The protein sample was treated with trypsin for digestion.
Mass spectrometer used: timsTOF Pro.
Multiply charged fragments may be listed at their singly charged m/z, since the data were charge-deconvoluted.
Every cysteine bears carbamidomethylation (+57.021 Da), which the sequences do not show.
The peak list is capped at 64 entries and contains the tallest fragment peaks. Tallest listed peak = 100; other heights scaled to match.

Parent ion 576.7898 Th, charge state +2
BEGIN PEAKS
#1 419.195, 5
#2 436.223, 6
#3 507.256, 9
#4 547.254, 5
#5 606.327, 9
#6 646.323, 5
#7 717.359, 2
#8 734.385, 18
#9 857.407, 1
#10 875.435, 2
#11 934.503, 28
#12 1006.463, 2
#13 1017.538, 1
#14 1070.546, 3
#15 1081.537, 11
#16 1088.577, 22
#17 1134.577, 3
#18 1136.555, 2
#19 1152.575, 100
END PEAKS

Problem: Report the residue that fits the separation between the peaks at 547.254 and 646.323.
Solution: Observed 99.069, residue mass 99.068, matched to valine (V).

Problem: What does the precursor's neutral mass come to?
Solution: Computed: 1151.565 Da. Method: (m/z − 1.00728) × 2.

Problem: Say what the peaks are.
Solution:
m/z 436.223: y4
m/z 507.256: y5 +A
m/z 606.327: y6 +V
m/z 734.385: y7 +Q
m/z 934.503: y8 +K(lac)
m/z 1081.537: y9 +M(ox)
m/z 419.195: b3 +AM(ox)K(lac)
m/z 547.254: b4 +Q
m/z 646.323: b5 +V
m/z 717.359: b6 +A
m/z 875.435: b8 +GT
m/z 1006.463: b9 +M
m/z 1017.538: y9-CH4SO
m/z 857.407: b8-H2O
m/z 1152.575: prec

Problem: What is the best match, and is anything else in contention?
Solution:
#1 AM(ox)K(lac)QVAGTMK - 0.90

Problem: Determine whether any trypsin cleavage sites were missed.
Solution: None.

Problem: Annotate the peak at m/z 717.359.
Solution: That's b6 at m/z 717.359, in other words the first 6 residues (AMKQVA), charge 1+.

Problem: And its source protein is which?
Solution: ATP synthase F(1) complex subunit alpha, mitochondrial (Atp5f1a, Q03265), residues 425 to 434.

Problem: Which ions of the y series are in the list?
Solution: y4, y5, y6, y7, y8 and y9.